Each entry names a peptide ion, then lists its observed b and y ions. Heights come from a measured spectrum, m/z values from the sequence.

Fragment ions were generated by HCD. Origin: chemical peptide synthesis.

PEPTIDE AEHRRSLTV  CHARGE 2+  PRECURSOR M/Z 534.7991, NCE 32
mz=110.071 int=4 (Imm-H) / mz=118.086 int=2 (y1) / mz=201.087 int=4 (b2) / mz=219.134 int=14 (y2) / mz=325.678 int=4 (b5++) / mz=369.194 int=5 (b6++) / mz=425.736 int=5 (b7++) / mz=434.759 int=100 (y7++) / mz=476.260 int=12 (b8++) / mz=575.351 int=7 (y5)

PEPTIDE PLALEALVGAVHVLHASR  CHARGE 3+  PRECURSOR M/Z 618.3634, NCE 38
mz=175.119 int=75 (y1) / mz=211.144 int=100 (b2) / mz=282.181 int=50 (b3) / mz=410.233 int=21 (y7++) / mz=470.247 int=23 (y4) / mz=523.796 int=15 (y10++) / mz=573.331 int=40 (y11++) / mz=583.331 int=37 (y5) / mz=682.399 int=29 (y6) / mz=729.912 int=22 (y14++)
mz=819.458 int=24 (y7) / mz=918.527 int=19 (y8) / mz=1046.585 int=57 (y10) / mz=1145.654 int=19 (y11)

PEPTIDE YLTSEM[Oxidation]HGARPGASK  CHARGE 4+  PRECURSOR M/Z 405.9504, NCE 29
mz=147.113 int=12 (y1) / mz=230.132 int=1 (y5++) / mz=234.145 int=6 (y2) / mz=277.155 int=22 (b2) / mz=294.163 int=3 (y9+++) / mz=308.182 int=1 (y6++) / mz=343.175 int=5 (y10+++) / mz=343.701 int=3 (y7++) / mz=372.212 int=26 (y8++) / mz=378.202 int=1 (b3)
mz=386.189 int=6 (y11+++) / mz=415.200 int=45 (y12+++) / mz=440.741 int=52 (y9++) / mz=448.882 int=100 (y13+++) / mz=459.256 int=16 (y5) / mz=465.234 int=4 (b4) / mz=486.577 int=8 (y14+++) / mz=492.230 int=3 (b14+++) / mz=514.259 int=36 (y10++) / mz=578.780 int=40 (y11++)
mz=615.357 int=5 (y6) / mz=622.296 int=94 (y12++) / mz=672.820 int=36 (y13++) / mz=686.394 int=5 (y7) / mz=743.416 int=25 (y8) / mz=880.475 int=10 (y9)

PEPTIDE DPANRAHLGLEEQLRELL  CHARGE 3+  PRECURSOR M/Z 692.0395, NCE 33
mz=132.102 int=23 (y1) / mz=213.087 int=15 (b2) / mz=245.186 int=9 (y2) / mz=277.638 int=1 (b5++) / mz=284.124 int=6 (b3) / mz=313.156 int=2 (b6++) / mz=374.229 int=1 (y3) / mz=381.686 int=100 (b7++) / mz=398.167 int=2 (b4) / mz=438.228 int=35 (b8++)
mz=466.738 int=70 (b9++) / mz=523.281 int=23 (b10++) / mz=554.268 int=6 (b5) / mz=571.824 int=1 (y9++) / mz=587.802 int=19 (b11++) / mz=625.305 int=19 (b6) / mz=643.414 int=21 (y5) / mz=652.323 int=10 (b12++) / mz=716.352 int=8 (b13++) / mz=725.407 int=2 (y12++)
mz=762.364 int=36 (b7) / mz=771.472 int=27 (y6) / mz=838.976 int=3 (y14++) / mz=875.448 int=5 (b8) / mz=895.997 int=14 (y15++) / mz=900.515 int=45 (y7) / mz=915.466 int=8 (b16++) / mz=931.516 int=21 (y16++) / mz=1029.557 int=38 (y8) / mz=1142.642 int=13 (y9)
mz=1199.663 int=40 (y10) / mz=1312.747 int=6 (y11)

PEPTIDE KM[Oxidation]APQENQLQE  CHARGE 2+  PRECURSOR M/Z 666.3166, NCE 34
mz=148.060 int=24 (y1) / mz=276.119 int=70 (y2) / mz=286.647 int=7 (b5++) / mz=347.175 int=87 (b3) / mz=351.168 int=13 (b6++) / mz=389.203 int=14 (y3) / mz=408.189 int=56 (b7++) / mz=444.228 int=3 (b4) / mz=472.219 int=100 (b8++) / mz=517.262 int=3 (y4)
mz=528.761 int=25 (b9++) / mz=572.286 int=54 (b5) / mz=592.790 int=5 (b10++) / mz=631.305 int=3 (y5) / mz=701.329 int=42 (b6) / mz=815.372 int=28 (b7) / mz=943.430 int=63 (b8) / mz=985.458 int=8 (y8) / mz=1056.496 int=35 (y9) / mz=1056.514 int=35 (b9)
mz=1184.573 int=1 (b10)

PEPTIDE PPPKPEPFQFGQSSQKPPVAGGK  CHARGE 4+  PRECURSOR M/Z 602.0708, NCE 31
mz=131.081 int=9 (y3++) / mz=147.113 int=31 (y1) / mz=195.113 int=14 (b2) / mz=204.134 int=6 (y2) / mz=216.134 int=6 (y5++) / mz=261.156 int=14 (y3) / mz=313.187 int=22 (y7++) / mz=332.193 int=9 (y4) / mz=372.208 int=7 (b7++) / mz=445.742 int=16 (b8++)
mz=509.771 int=13 (b9++) / mz=528.314 int=17 (y6) / mz=583.306 int=9 (b10++) / mz=587.309 int=20 (y17+++) / mz=594.305 int=18 (b16+++) / mz=620.836 int=27 (y13++) / mz=625.367 int=100 (y7) / mz=646.356 int=15 (b6) / mz=694.370 int=38 (y14++) / mz=705.372 int=21 (y20+++)
mz=737.723 int=16 (y21+++) / mz=758.399 int=36 (y15++) / mz=770.074 int=77 (y22+++) / mz=831.934 int=12 (y16++) / mz=880.460 int=23 (y17++) / mz=890.477 int=13 (b8) / mz=993.508 int=19 (y19++)

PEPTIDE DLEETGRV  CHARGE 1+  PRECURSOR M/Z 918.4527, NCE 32
mz=229.118 int=20 (b2) / mz=274.187 int=4 (y2) / mz=331.209 int=6 (y3) / mz=358.161 int=19 (b3) / mz=432.257 int=35 (y4) / mz=487.203 int=12 (b4) / mz=561.299 int=25 (y5) / mz=588.251 int=7 (b5) / mz=690.342 int=4 (y6) / mz=801.374 int=16 (b7)
mz=803.426 int=100 (y7)

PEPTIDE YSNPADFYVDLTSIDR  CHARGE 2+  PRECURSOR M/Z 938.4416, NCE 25
mz=175.119 int=9 (y1) / mz=251.103 int=8 (b2) / mz=290.146 int=14 (y2) / mz=365.146 int=22 (b3) / mz=403.230 int=5 (y3) / mz=462.198 int=5 (b4) / mz=490.262 int=25 (y4) / mz=533.235 int=8 (b5) / mz=591.310 int=24 (y5) / mz=648.262 int=21 (b6)
mz=704.394 int=18 (y6) / mz=756.372 int=100 (y13++) / mz=795.331 int=19 (b7) / mz=813.394 int=34 (y14++) / mz=819.421 int=54 (y7) / mz=918.489 int=54 (y8) / mz=958.394 int=11 (b8) / mz=1057.463 int=7 (b9) / mz=1081.552 int=71 (y9) / mz=1172.490 int=1 (b10)
mz=1228.621 int=46 (y10) / mz=1285.573 int=3 (b11) / mz=1343.648 int=34 (y11) / mz=1386.621 int=3 (b12) / mz=1414.685 int=10 (y12) / mz=1511.738 int=55 (y13) / mz=1625.781 int=1 (y14)

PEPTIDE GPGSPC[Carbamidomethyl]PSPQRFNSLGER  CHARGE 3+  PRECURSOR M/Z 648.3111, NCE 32
mz=155.081 int=10 (b2) / mz=175.119 int=4 (y1) / mz=212.103 int=5 (b3) / mz=299.135 int=14 (b4) / mz=361.183 int=1 (y3) / mz=474.267 int=1 (y4) / mz=489.759 int=1 (y8++) / mz=556.218 int=1 (b6) / mz=561.299 int=1 (y5) / mz=602.315 int=4 (y10++)
mz=645.831 int=2 (y11++) / mz=675.342 int=1 (y6) / mz=694.357 int=41 (y12++) / mz=740.303 int=1 (b8) / mz=774.373 int=9 (y13++) / mz=822.899 int=100 (y14++) / mz=866.415 int=8 (y15++) / mz=894.926 int=25 (y16++)

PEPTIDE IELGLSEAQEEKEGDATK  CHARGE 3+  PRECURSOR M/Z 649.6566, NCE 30
mz=147.113 int=10 (y1) / mz=243.134 int=81 (b2) / mz=248.160 int=5 (y2) / mz=319.198 int=11 (y3) / mz=356.218 int=4 (b3) / mz=413.239 int=6 (b4) / mz=434.225 int=2 (y4) / mz=491.246 int=7 (y5) / mz=567.767 int=3 (y10++) / mz=603.286 int=10 (y11++)
mz=620.289 int=7 (y6) / mz=667.807 int=12 (y12++) / mz=711.323 int=52 (y13++) / mz=748.384 int=7 (y7) / mz=767.865 int=19 (y14++) / mz=796.376 int=68 (y15++) / mz=852.918 int=100 (y16++) / mz=877.426 int=7 (y8) / mz=917.439 int=26 (y17++) / mz=1006.469 int=10 (y9)
mz=1134.527 int=7 (y10) / mz=1205.564 int=9 (y11) / mz=1334.607 int=4 (y12) / mz=1421.639 int=4 (y13)

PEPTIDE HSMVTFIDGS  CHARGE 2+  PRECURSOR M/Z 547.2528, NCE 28
mz=106.050 int=56 (y1) / mz=163.071 int=23 (y2) / mz=225.098 int=11 (b2) / mz=278.098 int=19 (y3) / mz=356.139 int=11 (b3) / mz=408.707 int=15 (b7++) / mz=455.207 int=28 (b4) / mz=538.251 int=46 (y5) / mz=556.255 int=30 (b5) / mz=703.323 int=100 (b6)
mz=816.407 int=44 (b7) / mz=931.434 int=40 (b8) / mz=988.456 int=10 (b9)

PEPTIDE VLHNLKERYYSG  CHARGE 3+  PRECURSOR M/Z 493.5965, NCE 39
mz=163.071 int=46 (y2) / mz=213.160 int=17 (b2) / mz=326.135 int=5 (y3) / mz=350.219 int=29 (b3) / mz=451.722 int=8 (y7++) / mz=464.262 int=11 (b4) / mz=495.796 int=7 (b8++) / mz=508.264 int=3 (y8++) / mz=565.285 int=17 (y9++) / mz=577.327 int=5 (b9++)
mz=577.346 int=5 (b5) / mz=633.815 int=57 (y10++) / mz=645.299 int=31 (y5) / mz=690.357 int=8 (y11++) / mz=774.342 int=57 (y6) / mz=902.437 int=60 (y7) / mz=1015.521 int=55 (y8) / mz=1129.564 int=100 (y9)

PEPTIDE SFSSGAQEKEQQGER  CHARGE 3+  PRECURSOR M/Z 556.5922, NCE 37
mz=175.119 int=33 (y1) / mz=235.108 int=50 (b2) / mz=361.183 int=27 (y3) / mz=617.300 int=31 (y5) / mz=673.818 int=37 (y12++) / mz=717.334 int=100 (y13++) / mz=746.343 int=54 (y6) / mz=874.438 int=70 (y7) / mz=1003.480 int=62 (y8) / mz=1131.539 int=35 (y9)

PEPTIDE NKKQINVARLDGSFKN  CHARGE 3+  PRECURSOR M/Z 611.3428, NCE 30
mz=133.061 int=38 (y1) / mz=186.124 int=3 (b3++) / mz=243.145 int=24 (b2) / mz=261.156 int=20 (y2) / mz=371.240 int=6 (b3) / mz=408.224 int=2 (y3) / mz=499.299 int=8 (b4) / mz=526.820 int=2 (b9++) / mz=552.278 int=9 (y5) / mz=553.801 int=2 (y10++)
mz=610.823 int=7 (y11++) / mz=640.875 int=13 (b11++) / mz=667.365 int=12 (y12++) / mz=669.386 int=5 (b12++) / mz=712.902 int=33 (b13++) / mz=731.394 int=34 (y13++) / mz=786.436 int=100 (b14++) / mz=795.442 int=65 (y14++) / mz=850.484 int=22 (b15++) / mz=859.489 int=3 (y15++)
mz=1007.527 int=2 (y9) / mz=1220.638 int=3 (y11)